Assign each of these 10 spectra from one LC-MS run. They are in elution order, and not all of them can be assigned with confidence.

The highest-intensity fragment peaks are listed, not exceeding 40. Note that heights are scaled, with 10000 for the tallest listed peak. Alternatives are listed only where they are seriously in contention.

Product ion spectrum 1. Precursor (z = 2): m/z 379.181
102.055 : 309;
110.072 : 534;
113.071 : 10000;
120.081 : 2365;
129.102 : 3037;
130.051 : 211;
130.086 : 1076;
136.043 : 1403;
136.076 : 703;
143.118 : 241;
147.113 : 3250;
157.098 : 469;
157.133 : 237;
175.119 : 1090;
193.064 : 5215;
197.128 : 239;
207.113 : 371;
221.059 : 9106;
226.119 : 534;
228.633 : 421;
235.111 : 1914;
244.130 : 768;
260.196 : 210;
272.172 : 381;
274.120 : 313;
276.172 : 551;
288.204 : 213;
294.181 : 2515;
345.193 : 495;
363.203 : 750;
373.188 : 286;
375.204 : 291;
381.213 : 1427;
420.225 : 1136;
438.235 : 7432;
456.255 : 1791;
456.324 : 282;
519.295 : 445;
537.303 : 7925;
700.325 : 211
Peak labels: 147.113 = y1 +K | 294.181 = y2 +F | 381.213 = y3 +S | 438.235 = y4 +G | 537.303 = y5 +V | 221.059 = b2 +GM(+31.99) | 129.102 = y1-H2O | 130.086 = y1-NH3 | 276.172 = y2-H2O | 363.203 = y3-H2O | 420.225 = y4-H2O | 519.295 = y5-H2O | 193.064 = a2 | 157.098 = internal-VG | 226.119 = internal-VGS-H2O | 244.130 = internal-VGS | 120.081 = F immonium
First choice: GM(+31.99)VGSFK (strong, 90%)

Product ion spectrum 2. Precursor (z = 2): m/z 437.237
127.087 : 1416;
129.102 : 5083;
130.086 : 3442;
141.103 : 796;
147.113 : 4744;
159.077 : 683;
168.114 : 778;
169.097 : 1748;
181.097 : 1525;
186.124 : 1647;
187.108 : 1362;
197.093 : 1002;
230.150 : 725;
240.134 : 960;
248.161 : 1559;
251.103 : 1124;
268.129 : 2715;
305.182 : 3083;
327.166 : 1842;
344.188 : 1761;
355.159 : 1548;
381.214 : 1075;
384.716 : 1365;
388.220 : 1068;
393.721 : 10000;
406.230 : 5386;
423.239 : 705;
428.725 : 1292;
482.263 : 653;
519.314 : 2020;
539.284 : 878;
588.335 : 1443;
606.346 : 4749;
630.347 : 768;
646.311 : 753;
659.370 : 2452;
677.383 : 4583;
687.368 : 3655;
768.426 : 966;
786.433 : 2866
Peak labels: 147.113 = y1 +K | 248.161 = y2 +T | 305.182 = y3 +G | 406.230 = y4 +T | 519.314 = y5 +L | 606.346 = y6 +S | 677.383 = y7 +A | 197.093 = b2 +N(-17.03)V | 268.129 = b3 +A | 355.159 = b4 +S | 129.102 = y1-H2O | 130.086 = y1-NH3 | 230.150 = y2-H2O | 388.220 = y4-H2O | 588.335 = y6-H2O | 659.370 = y7-H2O | 251.103 = b3-NH3 | 169.097 = a2 | 240.134 = a3 | 327.166 = a4 | 428.725 = precursor-NH3^2 | 159.077 = internal-AS
First choice: N(-17.03)VASLTGTK (moderate, 75%)

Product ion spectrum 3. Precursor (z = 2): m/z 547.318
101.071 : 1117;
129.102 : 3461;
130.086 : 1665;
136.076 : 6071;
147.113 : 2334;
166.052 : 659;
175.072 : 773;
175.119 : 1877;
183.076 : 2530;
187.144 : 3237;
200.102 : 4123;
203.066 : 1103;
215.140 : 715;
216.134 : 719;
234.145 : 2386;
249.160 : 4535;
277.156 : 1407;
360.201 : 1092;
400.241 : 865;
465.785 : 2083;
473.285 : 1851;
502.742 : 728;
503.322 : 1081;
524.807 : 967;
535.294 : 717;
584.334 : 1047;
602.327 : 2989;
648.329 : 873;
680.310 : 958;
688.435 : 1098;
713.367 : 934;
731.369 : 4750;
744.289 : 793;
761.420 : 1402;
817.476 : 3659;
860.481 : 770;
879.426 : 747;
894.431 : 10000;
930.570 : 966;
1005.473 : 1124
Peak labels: 147.113 = y1 +K | 234.145 = y2 +S | 503.322 = y5 +GLV | 688.435 = y6 +K(+57.02) | 817.476 = y7 +E | 930.570 = y8 +L | 465.785 = y8^2 | 277.156 = b2 +YL | 648.329 = b5 +EK(+57.02)G | 761.420 = b6 +L | 860.481 = b7 +V | 129.102 = y1-H2O | 130.086 = y1-NH3 | 216.134 = y2-H2O | 215.140 = y4-NH3^2 | 400.241 = y7-H2O^2 | 249.160 = a2 | 136.076 = Y immonium
First choice: YLEK(+57.02)GLVSK (moderate, 75%)

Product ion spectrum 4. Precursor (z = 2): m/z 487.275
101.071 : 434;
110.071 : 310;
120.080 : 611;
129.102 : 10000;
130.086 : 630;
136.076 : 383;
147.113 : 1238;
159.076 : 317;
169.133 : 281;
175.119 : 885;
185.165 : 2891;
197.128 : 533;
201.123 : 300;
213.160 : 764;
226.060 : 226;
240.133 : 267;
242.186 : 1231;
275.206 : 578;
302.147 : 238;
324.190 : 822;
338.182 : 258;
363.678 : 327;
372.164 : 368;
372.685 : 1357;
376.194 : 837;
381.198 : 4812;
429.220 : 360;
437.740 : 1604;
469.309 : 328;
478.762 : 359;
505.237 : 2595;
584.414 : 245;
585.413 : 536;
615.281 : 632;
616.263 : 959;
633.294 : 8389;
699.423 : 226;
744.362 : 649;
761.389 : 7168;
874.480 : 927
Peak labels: 175.119 = y1 +R | 376.194 = y3 +SN | 505.237 = y4 +E | 633.294 = y5 +Q | 761.389 = y6 +K | 381.198 = y6^2 | 874.480 = y7 +L | 437.740 = y7^2 | 213.160 = b2 +VL | 469.309 = b4 +KQ | 615.281 = y5-H2O | 616.263 = y5-NH3 | 744.362 = y6-NH3 | 372.685 = y6-NH3^2 | 185.165 = a2 | 478.762 = precursor-NH3^2 | 242.186 = internal-LK | 101.071 = Q immonium
First choice: VLKQESNR (very strong, 99%)

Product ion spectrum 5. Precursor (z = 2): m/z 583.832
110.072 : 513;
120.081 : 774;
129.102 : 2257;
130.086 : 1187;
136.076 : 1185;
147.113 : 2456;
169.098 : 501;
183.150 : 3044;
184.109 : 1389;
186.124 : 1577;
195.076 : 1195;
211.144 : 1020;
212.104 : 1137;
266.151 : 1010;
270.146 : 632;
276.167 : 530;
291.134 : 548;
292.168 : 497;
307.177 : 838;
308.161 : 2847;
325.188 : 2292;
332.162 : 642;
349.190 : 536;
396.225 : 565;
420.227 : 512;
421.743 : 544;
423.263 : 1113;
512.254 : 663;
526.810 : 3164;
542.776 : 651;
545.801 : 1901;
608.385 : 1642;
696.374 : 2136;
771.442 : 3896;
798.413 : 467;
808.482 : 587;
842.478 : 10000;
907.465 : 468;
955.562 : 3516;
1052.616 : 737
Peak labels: 147.113 = y1 +K | 423.263 = y3 +YI | 771.442 = y5 +YK(+57.02) | 842.478 = y6 +A | 421.743 = y6^2 | 955.562 = y7 +I | 1052.616 = y8 +P | 526.810 = y8^2 | 212.104 = b2 +NP | 325.188 = b3 +I | 396.225 = b4 +A | 907.465 = b7 +YK(+57.02)Y | 129.102 = y1-H2O | 130.086 = y1-NH3 | 195.076 = b2-NH3 | 307.177 = b3-H2O | 308.161 = b3-NH3 | 184.109 = a2 | 183.150 = internal-PI-CO | 211.144 = internal-PI | 349.190 = internal-YK(+57.02) | 420.227 = internal-AYK(+57.02) | 512.254 = internal-YK(+57.02)Y | 136.076 = Y immonium
First choice: NPIAYK(+57.02)YIK (moderate, 75%)

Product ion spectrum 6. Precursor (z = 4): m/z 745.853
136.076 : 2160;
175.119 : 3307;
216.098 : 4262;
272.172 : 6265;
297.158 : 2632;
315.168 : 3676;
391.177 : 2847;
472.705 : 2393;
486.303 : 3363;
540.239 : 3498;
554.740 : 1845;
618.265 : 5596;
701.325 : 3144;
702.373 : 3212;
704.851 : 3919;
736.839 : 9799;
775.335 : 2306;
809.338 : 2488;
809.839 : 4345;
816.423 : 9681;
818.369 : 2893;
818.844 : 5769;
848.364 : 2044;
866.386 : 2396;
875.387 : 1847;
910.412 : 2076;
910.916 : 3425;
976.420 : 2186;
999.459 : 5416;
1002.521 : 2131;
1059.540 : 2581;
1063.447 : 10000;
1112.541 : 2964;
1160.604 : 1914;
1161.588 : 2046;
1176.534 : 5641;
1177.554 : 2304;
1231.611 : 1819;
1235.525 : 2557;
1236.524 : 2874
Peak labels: 175.119 = y1 +R | 272.172 = y2 +P | 486.303 = y4 +TI | 702.373 = y6 +SE | 816.423 = y7 +N | 1002.521 = y9 +SV | 1059.540 = y10 +G | 1160.604 = y11 +T | 1231.611 = y12 +A | 391.177 = b7^2 | 472.705 = b8^2 +Y | 1235.525 = b10 +YQ | 618.265 = b10^2 | 910.412 = b16^2 | 809.338 = b14-H2O^2 | 809.839 = b14-NH3^2 | 866.386 = b15-NH3^2 | 136.076 = Y immonium | 910.916 = b16^2+i | 1236.524 = b10+i
First choice: HRDAPGM(+15.99)YYQPSESIATGSVNSETIPR selected as M+1 (moderate, 80%)

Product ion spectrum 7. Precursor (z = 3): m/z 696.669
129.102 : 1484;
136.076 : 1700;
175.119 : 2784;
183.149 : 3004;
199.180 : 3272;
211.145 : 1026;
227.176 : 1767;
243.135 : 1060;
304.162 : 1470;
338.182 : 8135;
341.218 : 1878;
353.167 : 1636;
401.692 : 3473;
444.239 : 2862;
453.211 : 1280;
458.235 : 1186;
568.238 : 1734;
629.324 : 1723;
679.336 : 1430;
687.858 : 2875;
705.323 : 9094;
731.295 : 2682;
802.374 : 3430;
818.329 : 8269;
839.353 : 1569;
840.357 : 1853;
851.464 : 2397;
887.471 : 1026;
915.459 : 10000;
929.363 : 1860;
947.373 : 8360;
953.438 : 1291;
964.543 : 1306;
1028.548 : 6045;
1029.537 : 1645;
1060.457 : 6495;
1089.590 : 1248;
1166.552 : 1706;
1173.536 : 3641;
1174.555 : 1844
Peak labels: 175.119 = y1 +R | 338.182 = y2 +Y | 453.211 = y3 +D | 568.238 = y4 +D | 731.295 = y5 +Y | 818.329 = y6 +S | 947.373 = y7 +E | 1060.457 = y8 +I | 1173.536 = y9 +I | 705.323 = b6 | 353.167 = b6^2 | 802.374 = b7 +P | 401.692 = b7^2 | 915.459 = b8 +I | 458.235 = b8^2 | 1028.548 = b9 +I | 929.363 = y7-H2O | 851.464 = b8-CH4SO | 964.543 = b9-CH4SO | 887.471 = a8 | 183.149 = internal-PI-CO | 199.180 = internal-II-CO | 211.145 = internal-PI | 227.176 = internal-II | 243.135 = internal-IE | 136.076 = Y immonium
First choice: KGTM(+15.99)K(+27.99)DPIIIESYDDYR (strong, 85%)

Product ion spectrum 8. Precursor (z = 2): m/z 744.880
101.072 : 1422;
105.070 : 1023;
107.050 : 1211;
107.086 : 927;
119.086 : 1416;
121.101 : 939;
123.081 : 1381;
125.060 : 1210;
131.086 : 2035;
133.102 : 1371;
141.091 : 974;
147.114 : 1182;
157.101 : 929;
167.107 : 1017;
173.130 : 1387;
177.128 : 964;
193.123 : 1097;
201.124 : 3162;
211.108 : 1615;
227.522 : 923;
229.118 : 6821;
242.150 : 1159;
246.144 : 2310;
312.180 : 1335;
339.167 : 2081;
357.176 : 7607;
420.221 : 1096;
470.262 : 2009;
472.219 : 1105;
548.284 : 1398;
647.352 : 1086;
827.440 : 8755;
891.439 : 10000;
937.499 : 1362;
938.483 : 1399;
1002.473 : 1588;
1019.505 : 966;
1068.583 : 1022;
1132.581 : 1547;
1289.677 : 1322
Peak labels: 147.114 = y1 +K | 420.221 = y3 +SW | 548.284 = y4 +Q | 647.352 = y5 +V | 891.439 = y7 +PM(+15.99) | 1019.505 = y8 +Q | 1132.581 = y9 +L | 229.118 = b2 +(+27.99)-SL | 357.176 = b3 +Q | 470.262 = b4 +L | 827.440 = y7-CH4SO | 1002.473 = y8-NH3 | 1068.583 = y9-CH4SO | 211.108 = b2-H2O | 339.167 = b3-H2O | 201.124 = a2 | 242.150 = internal-LQ | 472.219 = internal-QPM(+15.99)V | 101.072 = Q immonium
First choice: (+27.99)-SLQLQPM(+15.99)VQSWK (strong, 85%)

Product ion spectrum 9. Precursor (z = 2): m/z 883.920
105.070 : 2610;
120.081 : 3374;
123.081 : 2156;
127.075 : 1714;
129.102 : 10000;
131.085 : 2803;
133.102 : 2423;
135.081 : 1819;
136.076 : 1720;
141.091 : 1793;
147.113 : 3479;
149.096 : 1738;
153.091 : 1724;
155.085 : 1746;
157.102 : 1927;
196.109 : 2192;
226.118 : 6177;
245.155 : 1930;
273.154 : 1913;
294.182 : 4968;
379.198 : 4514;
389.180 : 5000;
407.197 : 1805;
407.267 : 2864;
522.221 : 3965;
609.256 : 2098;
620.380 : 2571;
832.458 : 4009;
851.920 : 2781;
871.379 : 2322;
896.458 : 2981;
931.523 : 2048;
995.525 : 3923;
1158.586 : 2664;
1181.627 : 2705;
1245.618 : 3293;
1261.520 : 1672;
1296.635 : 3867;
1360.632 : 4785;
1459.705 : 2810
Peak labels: 147.113 = y1 +K | 294.182 = y2 +F | 407.267 = y3 +L | 620.380 = y5 +NV | 896.458 = y7 +M(+15.99)E | 995.525 = y8 +V | 1158.586 = y9 +Y | 1245.618 = y10 +S | 1360.632 = y11 +D | 407.197 = b3 +(+27.99)-SKY | 522.221 = b4 +D | 609.256 = b5 +S | 871.379 = b7 +YV | 1261.520 = b10 +M(+15.99)EN | 129.102 = y1-H2O | 832.458 = y7-CH4SO | 931.523 = y8-CH4SO | 1181.627 = y10-CH4SO | 226.118 = b2-H2O | 389.180 = b3-H2O | 379.198 = a3 | 851.920 = precursor-CH4SO^2 | 120.081 = F immonium | 136.076 = Y immonium
First choice: (+27.99)-SKYDSYVM(+15.99)ENVLFK (strong, 90%)

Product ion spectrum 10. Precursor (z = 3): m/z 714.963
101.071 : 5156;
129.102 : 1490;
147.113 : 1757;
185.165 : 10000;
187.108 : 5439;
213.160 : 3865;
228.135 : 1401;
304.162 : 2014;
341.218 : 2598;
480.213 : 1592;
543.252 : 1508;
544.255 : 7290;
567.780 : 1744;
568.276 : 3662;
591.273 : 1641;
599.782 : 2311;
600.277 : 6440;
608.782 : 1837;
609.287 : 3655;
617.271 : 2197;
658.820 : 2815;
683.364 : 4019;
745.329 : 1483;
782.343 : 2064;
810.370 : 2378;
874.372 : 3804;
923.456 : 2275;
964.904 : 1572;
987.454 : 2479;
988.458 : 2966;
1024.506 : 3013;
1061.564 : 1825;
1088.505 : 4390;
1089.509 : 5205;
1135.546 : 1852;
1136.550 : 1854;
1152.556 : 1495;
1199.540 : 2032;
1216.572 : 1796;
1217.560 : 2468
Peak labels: 304.162 = y2 +ER | 782.343 = y6 | 964.904 = y15^2 | 187.108 = a2
First choice: DVTTFLNWC(+57.02)AEPEHDER with an aluminium ion in place of three protons (+23.958 Da); the site is not settled (very weak, 30%)

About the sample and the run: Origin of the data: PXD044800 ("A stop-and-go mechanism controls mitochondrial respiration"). The sample is from Saccharomyces cerevisiae. Proteins were subjected to digestion with trypsin. Instrument for these spectra: Orbitrap Exploris 480.